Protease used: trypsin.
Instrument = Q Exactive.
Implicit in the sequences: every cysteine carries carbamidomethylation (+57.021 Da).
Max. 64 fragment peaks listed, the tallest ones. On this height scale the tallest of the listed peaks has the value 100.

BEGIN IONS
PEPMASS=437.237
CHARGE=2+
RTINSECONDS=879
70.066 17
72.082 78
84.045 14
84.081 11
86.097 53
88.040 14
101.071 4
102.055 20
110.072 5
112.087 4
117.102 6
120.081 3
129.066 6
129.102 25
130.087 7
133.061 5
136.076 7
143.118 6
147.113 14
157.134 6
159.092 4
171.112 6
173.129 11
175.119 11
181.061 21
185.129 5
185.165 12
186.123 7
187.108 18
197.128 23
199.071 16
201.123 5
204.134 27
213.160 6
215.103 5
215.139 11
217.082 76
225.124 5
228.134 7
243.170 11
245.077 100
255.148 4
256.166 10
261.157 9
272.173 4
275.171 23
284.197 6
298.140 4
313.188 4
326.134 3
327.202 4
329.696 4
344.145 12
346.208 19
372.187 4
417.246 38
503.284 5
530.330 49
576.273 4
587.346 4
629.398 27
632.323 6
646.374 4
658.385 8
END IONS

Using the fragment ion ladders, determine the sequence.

The neutral mass is 872.459 Da for the 2+ precursor at m/z 437.237.

y ions in order from the C-terminus, measured from water plus a proton (19.018):
y1 147.113: +128.095 = K
y2 204.134: +57.021 = G
y3 275.171: +71.037 = A
y4 346.208: +71.037 = A
y5 417.246: +71.038 = A
y6 530.330: +113.084 = L/I
y7 629.398: +99.068 = V
Intact peptide (MH+) less the final y ion: 244.07 = a gap consistent with D + E, or M(+15.99) + P

In the b series, reading runs from the N-terminus and begins at a proton (1.007):
b2 245.077: +244.070 = a gap consistent with D + E, or M(+15.99) + P
b3 344.145: +99.068 = V

The steps fix [244.070 Da]VLAAAGK, where a mass stands for residues that they leave open. Mass does not tell L from I, so L stands for either.

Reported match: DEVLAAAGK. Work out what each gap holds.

DE weighs 244.070, for the gap of 244.070.
Peptide mass: 872.460 Da (calculated).

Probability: 99%
Assignments: b2+ 245.077, immonium V 72.082, a2+ 217.082, immonium L/I 86.097, y6+ 530.330, y5+ 417.246, y7+ 629.398, y2+ 204.134, y1-H2O+ 129.102, y3+ 275.171, immonium E 102.055, y4+ 346.208, y2-NH3+ 187.108, y1+ 147.113, immonium E-H2O 84.045, a1+ 88.040, int(VL-CO) 185.165, b3+ 344.145, immonium K-NH3 84.081, int(LAA) 256.166, y2-H2O+ 186.123, y1-NH3+ 130.087, int(VL) 213.160, int(VLA) 284.197, int(LA-CO) 157.134, int(AG) 129.066, int(LA) 185.129, int(AG-CO) 101.071, int(LAAA) 327.202, b3-H2O+ 326.134